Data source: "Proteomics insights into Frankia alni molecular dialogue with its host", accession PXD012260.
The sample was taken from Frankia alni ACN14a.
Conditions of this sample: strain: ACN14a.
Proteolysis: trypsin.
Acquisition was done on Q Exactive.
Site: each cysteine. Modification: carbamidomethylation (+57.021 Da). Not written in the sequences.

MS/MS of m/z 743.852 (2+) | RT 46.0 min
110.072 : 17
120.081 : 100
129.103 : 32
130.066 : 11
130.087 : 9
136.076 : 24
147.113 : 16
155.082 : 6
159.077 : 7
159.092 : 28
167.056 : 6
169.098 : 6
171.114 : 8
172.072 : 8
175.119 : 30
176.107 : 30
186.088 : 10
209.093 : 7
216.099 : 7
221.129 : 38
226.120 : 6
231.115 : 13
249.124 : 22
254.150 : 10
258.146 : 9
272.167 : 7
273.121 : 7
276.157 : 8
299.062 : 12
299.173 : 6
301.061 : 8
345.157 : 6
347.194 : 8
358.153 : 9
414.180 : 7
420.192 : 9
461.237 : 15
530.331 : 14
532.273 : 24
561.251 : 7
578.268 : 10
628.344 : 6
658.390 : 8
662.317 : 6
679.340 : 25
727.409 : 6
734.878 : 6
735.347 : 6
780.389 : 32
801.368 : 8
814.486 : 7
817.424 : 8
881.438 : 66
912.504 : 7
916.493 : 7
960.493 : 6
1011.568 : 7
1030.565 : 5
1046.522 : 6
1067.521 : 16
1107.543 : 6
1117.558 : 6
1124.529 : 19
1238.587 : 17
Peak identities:
120.081,imm F
129.103,y1-H2O
130.087,y1-NH3
147.113,y1
159.092,imm W
172.072,internal NG
186.088,internal AN
216.099,internal TN
221.129,a2
231.115,b2-H2O
249.124,b2
258.146,y2-H2O
273.121,internal TNG
276.157,y2
345.157,b3-H2O
347.194,y3
358.153,internal NGW
420.192,b4
461.237,y4
532.273,y5
662.317,y6-NH3
679.340,y6
735.347,prec-NH3++
780.389,y7
881.438,y8
1067.521,y9
1124.529,y10
1238.587,y11
Best candidate: FTNGWTTFANAEK
Confidence: 99%
Modified residues: none | Calculated monoisotopic mass: 1485.6888 Da | Matched intensity: 63% | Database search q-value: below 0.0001 | Species: Frankia alni | Observed mass: 1485.689 Da